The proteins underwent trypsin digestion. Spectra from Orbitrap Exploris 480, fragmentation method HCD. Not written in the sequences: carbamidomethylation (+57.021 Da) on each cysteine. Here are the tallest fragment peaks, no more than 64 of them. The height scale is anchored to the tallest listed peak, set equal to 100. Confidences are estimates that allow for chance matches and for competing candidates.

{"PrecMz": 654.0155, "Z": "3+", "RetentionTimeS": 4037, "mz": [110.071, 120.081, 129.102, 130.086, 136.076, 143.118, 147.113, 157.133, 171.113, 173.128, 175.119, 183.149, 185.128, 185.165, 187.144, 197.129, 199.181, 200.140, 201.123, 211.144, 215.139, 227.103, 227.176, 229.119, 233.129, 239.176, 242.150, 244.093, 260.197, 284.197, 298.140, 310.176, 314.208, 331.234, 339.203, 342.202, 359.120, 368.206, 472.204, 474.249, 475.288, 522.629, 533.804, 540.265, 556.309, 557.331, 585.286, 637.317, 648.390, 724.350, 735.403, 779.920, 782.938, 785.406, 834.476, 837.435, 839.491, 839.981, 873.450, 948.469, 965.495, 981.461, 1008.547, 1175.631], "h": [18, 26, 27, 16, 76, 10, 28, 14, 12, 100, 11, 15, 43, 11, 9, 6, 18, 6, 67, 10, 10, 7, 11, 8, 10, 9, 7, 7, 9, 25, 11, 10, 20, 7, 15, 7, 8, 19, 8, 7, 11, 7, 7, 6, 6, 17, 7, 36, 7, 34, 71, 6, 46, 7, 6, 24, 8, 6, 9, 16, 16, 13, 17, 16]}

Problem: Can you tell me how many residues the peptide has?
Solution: Residues: 17.

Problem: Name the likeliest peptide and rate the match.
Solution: SILLDDQPLQLSPTEYK 99%

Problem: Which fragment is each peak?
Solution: 129.102 [y1-H2O], 130.086 [y1-NH3], 136.076 [Imm-Y], 147.113 [y1], 173.128 [a2], 183.149 [internal PL-CO], 199.181 [internal IL-CO], 201.123 [b2], 211.144 [internal PL], 227.176 [internal IL], 229.119 [internal LD], 242.150 [internal LQ], 244.093 [internal DQ], 310.176 [y2], 314.208 [b3], 339.203 [internal QPL], 342.202 [internal LLD], 359.120 [internal DDQ], 472.204 [internal LDDQ], 474.249 [y8-H2O++], 540.265 [y4], 637.317 [y5], 724.350 [y6], 785.406 [b7], 837.435 [y7], 948.469 [y8-NH3], 965.495 [y8], 1175.631 [y10]

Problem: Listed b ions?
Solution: b2, b3 and b7.

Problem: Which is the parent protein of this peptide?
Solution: Stage 0 sporulation protein A homolog (GQ588_12450, A0A857DJ66), residues 143 to 159.

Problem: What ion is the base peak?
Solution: m/z: 173.128 | Ion: a2 | Description: the first 2 residues (SI), charge 1+, minus CO

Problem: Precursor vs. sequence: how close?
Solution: The m/z should be 654.0140 in theory, so the error is +2.3 ppm.